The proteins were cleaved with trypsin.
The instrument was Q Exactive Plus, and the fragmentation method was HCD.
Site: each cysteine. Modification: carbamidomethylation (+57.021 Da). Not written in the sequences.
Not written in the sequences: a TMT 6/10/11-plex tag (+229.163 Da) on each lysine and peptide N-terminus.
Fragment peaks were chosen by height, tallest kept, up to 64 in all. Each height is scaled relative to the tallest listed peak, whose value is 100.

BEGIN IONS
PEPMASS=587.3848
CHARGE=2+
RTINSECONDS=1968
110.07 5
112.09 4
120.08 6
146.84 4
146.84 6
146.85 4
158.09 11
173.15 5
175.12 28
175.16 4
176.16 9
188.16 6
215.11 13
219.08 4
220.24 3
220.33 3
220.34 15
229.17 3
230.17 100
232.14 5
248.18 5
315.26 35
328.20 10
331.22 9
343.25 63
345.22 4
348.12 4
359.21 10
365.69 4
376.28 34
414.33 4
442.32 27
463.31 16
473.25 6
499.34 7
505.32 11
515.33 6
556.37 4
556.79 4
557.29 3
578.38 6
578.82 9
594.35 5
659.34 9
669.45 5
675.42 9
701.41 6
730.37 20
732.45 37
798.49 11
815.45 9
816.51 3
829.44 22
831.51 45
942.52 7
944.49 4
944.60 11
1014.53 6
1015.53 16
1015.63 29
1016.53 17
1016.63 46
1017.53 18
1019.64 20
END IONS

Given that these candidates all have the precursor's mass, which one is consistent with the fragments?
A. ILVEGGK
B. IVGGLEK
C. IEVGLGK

Chosen: B (IVGGLEK). Ion types: b and y; matched: 4 for A, 11 for B and 4 for C.

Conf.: 99%
Ions assigned: 230.17 -> intact tag; 315.26 -> a1; 343.25 -> b1; 376.28 -> y1; 414.33 -> a2; 442.32 -> b2; 499.34 -> b3; 505.32 -> y2; 556.37 -> b4; 578.38 -> prec-18^2+; 669.45 -> b5; 675.42 -> y4; 732.45 -> y5; 798.49 -> b6; 831.51 -> y6
Probably mixed in: ENWAVLGR [z=2] - 175.12 -> y1; 232.14 -> y2; 345.22 -> y3; 473.25 -> b2; 515.33 -> y5; 659.34 -> b3; 701.41 -> y6; 730.37 -> b4; 815.45 -> y7; 829.44 -> b5; 942.52 -> b6